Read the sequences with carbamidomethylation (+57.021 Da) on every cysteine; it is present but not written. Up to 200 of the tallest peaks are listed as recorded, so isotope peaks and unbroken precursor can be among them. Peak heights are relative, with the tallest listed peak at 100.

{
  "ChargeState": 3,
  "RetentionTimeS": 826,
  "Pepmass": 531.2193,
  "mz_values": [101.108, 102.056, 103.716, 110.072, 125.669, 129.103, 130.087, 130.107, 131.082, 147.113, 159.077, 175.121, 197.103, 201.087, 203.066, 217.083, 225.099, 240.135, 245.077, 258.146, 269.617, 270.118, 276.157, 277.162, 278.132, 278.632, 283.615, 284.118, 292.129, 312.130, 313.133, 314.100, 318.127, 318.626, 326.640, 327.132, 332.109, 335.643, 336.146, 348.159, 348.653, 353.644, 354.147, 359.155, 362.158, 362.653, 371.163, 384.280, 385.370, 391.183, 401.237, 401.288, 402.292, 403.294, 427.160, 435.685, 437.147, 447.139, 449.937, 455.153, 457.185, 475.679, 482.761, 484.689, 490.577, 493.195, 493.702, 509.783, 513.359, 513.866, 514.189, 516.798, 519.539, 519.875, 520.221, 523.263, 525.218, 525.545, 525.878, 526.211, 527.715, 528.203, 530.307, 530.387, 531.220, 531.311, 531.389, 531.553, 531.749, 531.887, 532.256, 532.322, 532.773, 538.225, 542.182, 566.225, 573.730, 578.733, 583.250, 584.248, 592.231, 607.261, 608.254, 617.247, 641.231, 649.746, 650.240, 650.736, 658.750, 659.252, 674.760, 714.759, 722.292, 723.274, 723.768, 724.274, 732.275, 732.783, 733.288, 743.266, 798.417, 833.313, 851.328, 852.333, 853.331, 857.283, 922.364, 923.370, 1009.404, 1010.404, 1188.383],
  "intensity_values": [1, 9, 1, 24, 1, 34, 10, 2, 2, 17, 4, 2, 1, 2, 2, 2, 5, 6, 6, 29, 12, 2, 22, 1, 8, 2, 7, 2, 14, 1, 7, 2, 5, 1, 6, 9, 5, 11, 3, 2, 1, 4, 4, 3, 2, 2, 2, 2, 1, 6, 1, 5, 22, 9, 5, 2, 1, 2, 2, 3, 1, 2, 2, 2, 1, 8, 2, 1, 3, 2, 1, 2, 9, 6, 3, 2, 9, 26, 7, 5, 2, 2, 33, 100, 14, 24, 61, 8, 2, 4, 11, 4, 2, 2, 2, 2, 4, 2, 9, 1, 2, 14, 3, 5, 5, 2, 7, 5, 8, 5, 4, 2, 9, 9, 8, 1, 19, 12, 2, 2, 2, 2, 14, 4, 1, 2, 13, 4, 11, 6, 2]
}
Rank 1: KDDSHSAEDSEDEK
P(correct): 99%
Next best: none found
Formula: C61H94N18O32
Mass error: +5.0 ppm
Protein: Nuclear ubiquitous casein and cyclin-dependent kinase substrate 1 (NUCKS1, Q9H1E3)
Species: Homo sapiens
Precursor neutral mass: 1590.636 Da
Labelled peaks: 147.11: y1; 276.16: y2; 391.18: y3; 520.22: y4; 607.26: y5; 722.29: y6; 851.33: y7; 922.36: y8; 1009.40: y9; 573.73: y10²⁺; 617.25: y11²⁺; 674.76: y12²⁺; 732.28: y13²⁺; 359.16: b3; 583.25: b5; 292.13: b5²⁺; 335.64: b6²⁺; 371.16: b7²⁺; 435.69: b8²⁺; 493.20: b9²⁺; 658.75: b12²⁺; 723.27: b13²⁺; 129.10: y1-H2O; 130.09: y1-NH3; 258.15: y2-H2O; 833.31: y7-H2O; 608.25: y11-H2O²⁺; 566.23: b5-NH3; 283.62: b5-NH3²⁺; 326.64: b6-H2O²⁺; 327.13: b6-NH3²⁺; 362.16: b7-H2O²⁺; 362.65: b7-NH3²⁺; 484.69: b9-NH3²⁺; 527.72: b10-H2O²⁺; 528.20: b10-NH3²⁺; 592.23: b11-H2O²⁺; 649.75: b12-H2O²⁺; 650.24: b12-NH3²⁺; 714.76: b13-NH3²⁺; 101.11: a1; 525.22: precursor-H2O³⁺; 525.55: precursor-NH3³⁺; 531.22: precursor³⁺; 131.08: int(SA-CO); 159.08: int(SA); 197.10: int(SH-CO); 201.09: int(AE); 203.07: int(DS); 217.08: int(SE); 225.10: int(SH); 245.08: int(ED); 312.13: int(SHS); 314.10: int(EDS-H2O); 332.11: int(EDS); 427.16: int(DSHS); 447.14: int(DSED); 455.15: int(DDSH); 102.06: immonium E; 110.07: immonium H; 130.11: y1-H2O isotope; 277.16: y2 isotope; 284.12: b5-NH3²⁺ isotope; 336.15: b6²⁺ isotope; 525.88: precursor-NH3³⁺ isotope; 526.21: precursor-NH3³⁺ 2nd isotope; 531.55: precursor³⁺ isotope; 531.89: precursor³⁺ 2nd isotope; 584.25: b5 isotope; 650.74: b12-NH3²⁺ isotope; 659.25: b12²⁺ isotope; 732.78: y13²⁺ isotope; 733.29: y13²⁺ 2nd isotope; 852.33: y7 isotope; 853.33: y7 2nd isotope; 923.37: y8 isotope; 1010.40: y9 isotope

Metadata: Origin (species): Homo sapiens. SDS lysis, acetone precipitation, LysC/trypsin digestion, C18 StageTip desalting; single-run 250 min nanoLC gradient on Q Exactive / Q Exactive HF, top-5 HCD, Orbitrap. Sample conditions: material: cell line; strain: A2780. Digestion: trypsin. Peptide fragmentation: HCD.